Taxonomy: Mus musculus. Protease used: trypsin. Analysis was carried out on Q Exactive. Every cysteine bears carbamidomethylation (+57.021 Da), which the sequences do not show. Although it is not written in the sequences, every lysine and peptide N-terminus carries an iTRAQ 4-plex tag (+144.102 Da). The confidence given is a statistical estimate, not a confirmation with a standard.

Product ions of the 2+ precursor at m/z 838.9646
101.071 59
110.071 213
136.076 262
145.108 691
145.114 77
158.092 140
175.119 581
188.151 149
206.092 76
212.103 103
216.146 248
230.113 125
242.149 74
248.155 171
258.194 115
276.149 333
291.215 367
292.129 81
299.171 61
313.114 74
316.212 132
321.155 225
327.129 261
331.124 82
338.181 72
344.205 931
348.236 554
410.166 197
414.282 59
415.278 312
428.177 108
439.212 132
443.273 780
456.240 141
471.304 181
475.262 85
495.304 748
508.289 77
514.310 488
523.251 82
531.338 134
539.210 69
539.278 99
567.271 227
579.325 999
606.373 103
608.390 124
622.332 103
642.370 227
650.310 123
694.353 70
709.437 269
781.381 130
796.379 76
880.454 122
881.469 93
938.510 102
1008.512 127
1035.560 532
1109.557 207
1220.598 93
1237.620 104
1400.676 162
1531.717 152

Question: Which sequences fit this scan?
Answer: AQVAQPGGDTIFGK (very high)

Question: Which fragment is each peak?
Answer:
291.215  y1+
348.236  y2+
495.304  y3+
608.390  y4+
709.437  y5+
938.510  y8+
1035.560  y9+
216.146  b1+
344.205  b2+
443.273  b3+
514.310  b4+
642.370  b5+
188.151  a1+
316.212  a2+
415.278  a3+
212.103  internal-PGG
299.171  internal-QVA
327.129  internal-PGGD
331.124  internal-GGDT
428.177  internal-PGGDT
101.071  immonium Q
145.108  intact tag

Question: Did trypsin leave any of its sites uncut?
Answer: No missed cleavages.